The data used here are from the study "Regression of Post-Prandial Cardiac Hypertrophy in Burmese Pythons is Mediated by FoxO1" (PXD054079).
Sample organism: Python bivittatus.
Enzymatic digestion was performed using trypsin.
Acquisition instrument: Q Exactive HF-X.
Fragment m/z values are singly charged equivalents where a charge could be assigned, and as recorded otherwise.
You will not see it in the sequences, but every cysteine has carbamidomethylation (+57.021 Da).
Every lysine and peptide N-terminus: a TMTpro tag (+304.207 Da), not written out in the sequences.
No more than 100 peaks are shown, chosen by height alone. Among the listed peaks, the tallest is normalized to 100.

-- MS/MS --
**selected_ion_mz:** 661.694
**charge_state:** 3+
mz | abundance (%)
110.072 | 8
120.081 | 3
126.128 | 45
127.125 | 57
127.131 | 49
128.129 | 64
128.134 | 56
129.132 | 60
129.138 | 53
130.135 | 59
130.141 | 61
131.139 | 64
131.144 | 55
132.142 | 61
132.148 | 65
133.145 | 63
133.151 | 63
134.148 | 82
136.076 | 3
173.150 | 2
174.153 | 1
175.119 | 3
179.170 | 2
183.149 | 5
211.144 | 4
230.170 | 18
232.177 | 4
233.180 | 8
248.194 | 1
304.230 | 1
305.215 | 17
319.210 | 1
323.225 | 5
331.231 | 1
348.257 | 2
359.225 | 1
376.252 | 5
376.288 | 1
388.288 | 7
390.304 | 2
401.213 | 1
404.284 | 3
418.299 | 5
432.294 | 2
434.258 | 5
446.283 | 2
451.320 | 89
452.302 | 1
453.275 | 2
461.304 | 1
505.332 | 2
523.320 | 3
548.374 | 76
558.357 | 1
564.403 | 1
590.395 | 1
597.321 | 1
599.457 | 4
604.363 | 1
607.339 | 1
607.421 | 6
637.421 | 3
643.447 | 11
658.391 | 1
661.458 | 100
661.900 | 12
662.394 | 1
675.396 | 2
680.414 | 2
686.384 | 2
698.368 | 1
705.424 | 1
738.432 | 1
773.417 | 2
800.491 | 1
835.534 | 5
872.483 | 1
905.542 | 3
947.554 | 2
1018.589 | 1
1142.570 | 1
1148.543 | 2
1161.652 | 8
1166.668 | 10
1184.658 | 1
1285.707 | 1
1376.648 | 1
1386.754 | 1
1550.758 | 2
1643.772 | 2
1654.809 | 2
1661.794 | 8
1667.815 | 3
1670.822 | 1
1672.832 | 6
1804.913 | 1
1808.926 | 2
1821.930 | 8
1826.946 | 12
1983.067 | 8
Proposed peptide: EYTTSFDIDRK (0.99)
Formula: C76[13C]14H141N17[15N]4O28
Calculated monoisotopic mass: 1982.0606 Da
Matched intensity: 73%
Cleavages seen: 7 of 10
Protein's organism: Python bivittatus
Identified fragments:
F immonium: 120.081
reporter: 126.128
reporter: 127.125
reporter: 127.131
reporter: 128.129
reporter: 128.134
reporter: 129.132
reporter: 129.138
reporter: 130.135
reporter: 130.141
reporter: 131.139
reporter: 131.144
reporter: 132.142
reporter: 132.148
reporter: 133.145
reporter: 133.151
reporter: 134.148
Y immonium: 136.076
intact tag: 305.215
b1: 434.258
y1: 451.320
y2-NH3: 590.395
b2: 597.321
y2: 607.421
b3: 698.368
y3-NH3: 705.424
y4: 835.534
b7: 1148.543
y7: 1184.658
y8: 1285.707
b9: 1376.648
y9: 1386.754
p: 1983.067